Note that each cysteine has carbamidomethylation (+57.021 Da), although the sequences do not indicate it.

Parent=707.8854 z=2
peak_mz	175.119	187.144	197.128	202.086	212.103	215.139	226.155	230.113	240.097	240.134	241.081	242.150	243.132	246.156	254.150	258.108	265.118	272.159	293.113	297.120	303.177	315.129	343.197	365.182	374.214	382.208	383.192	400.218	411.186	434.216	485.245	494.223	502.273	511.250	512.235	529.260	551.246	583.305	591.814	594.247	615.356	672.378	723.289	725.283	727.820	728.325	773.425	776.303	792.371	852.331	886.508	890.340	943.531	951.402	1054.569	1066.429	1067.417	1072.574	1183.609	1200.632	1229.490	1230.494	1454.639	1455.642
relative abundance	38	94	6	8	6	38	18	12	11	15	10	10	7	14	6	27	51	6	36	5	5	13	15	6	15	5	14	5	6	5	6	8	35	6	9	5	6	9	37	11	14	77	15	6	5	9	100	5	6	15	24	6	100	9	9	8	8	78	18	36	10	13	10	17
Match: TLQEGLTGIQQAR - 0.99
Theoretical neutral mass: 1413.7576 Da | Matched intensity: 70% | Bond coverage: 11 of 12 | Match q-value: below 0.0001 | Protein match: Peptidase M23 domain-containing protein (SPO3811, Q5LLW0) | Residues: 163-175 | Species: Ruegeria pomeroyi | Measured neutral mass: 1413.756 Da
Fragment assignments: 175.119: y1, 187.144: a2, 197.128: b2-H2O, 215.139: b2, 230.113: QE-CO internal, 240.097: QE-H2O internal, 242.150: LQ internal, 246.156: y2, 254.150: GLT-H2O internal, 258.108: QE internal, 272.159: GLT internal, 297.120: QEG-H2O internal, 315.129: QEG internal, 343.197: b3, 374.214: y3, 400.218: TGIQ internal, 485.245: y4-NH3, 502.273: y4, 511.250: b5-H2O, 512.235: b5-NH3, 529.260: b5, 591.814: y11-H2O++, 615.356: y5, 672.378: y6, 773.425: y7, 886.508: y8, 943.531: y9, 1054.569: y10-H2O, 1072.574: y10, 1183.609: y11-NH3, 1200.632: y11
Probable second peptide in the scan: YELEKPKYDVEECMQR [z=3] - 293.113: b2, 303.177: y2, 434.216: y3, 594.247: y4, 723.289: y5, 852.331: y6, 951.402: y7, 1066.429: y8, 1229.490: y9, 1454.639: y11

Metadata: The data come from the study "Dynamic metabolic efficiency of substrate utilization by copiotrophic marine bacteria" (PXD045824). Organisms in this study: Alteromonas macleodii and Ruegeria pomeroyi DSS-3. Sample details: strain: DSS-3; material: cells; medium: glucose + acetate. Proteolysis: trypsin. The instrument was Orbitrap Fusion.